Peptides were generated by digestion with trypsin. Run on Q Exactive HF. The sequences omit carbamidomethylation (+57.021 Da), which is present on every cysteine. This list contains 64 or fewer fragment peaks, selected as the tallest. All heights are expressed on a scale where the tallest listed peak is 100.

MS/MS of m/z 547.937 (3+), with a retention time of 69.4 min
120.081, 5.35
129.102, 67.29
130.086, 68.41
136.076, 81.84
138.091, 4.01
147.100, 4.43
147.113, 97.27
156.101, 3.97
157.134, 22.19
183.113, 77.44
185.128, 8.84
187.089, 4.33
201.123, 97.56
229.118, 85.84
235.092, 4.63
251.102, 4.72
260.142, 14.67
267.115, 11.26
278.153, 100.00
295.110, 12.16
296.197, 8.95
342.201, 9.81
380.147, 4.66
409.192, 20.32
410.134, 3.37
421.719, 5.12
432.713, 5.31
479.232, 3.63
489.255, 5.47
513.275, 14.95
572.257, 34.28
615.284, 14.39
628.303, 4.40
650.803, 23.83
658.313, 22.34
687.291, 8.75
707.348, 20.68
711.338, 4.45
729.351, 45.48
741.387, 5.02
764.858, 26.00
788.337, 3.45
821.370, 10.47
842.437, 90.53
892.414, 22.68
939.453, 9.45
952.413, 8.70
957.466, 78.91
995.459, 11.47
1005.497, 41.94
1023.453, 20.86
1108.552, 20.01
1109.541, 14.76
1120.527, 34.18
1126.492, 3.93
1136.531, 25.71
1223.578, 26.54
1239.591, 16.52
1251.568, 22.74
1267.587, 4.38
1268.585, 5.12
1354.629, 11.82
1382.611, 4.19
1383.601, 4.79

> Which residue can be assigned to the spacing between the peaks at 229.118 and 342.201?
The difference is 113.083, which corresponds to leucine or isoleucine (L/I), residue mass 113.084.

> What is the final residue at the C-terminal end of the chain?
Residue: lysine (K).

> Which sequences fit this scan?
LDLAGRDLTDYMMK
Estimated probability: 0.99

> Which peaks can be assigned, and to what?
mz,ion
278.153,y2
201.123,a2
147.113,y1
229.118,b2
136.076,immonium Y
130.086,y1-NH3
129.102,y1-H2O
572.257,y4
764.858,y13++
650.803,y11++
157.134,internal-LA-CO
707.348,y12++
409.192,y3
260.142,y2-H2O
615.284,y10++
295.110,internal-YM
267.115,internal-YM-CO
342.201,b3
185.128,internal-LA
687.291,y5
741.387,b7
380.147,internal-TDY
788.337,y6

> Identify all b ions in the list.
b2, b3 and b7.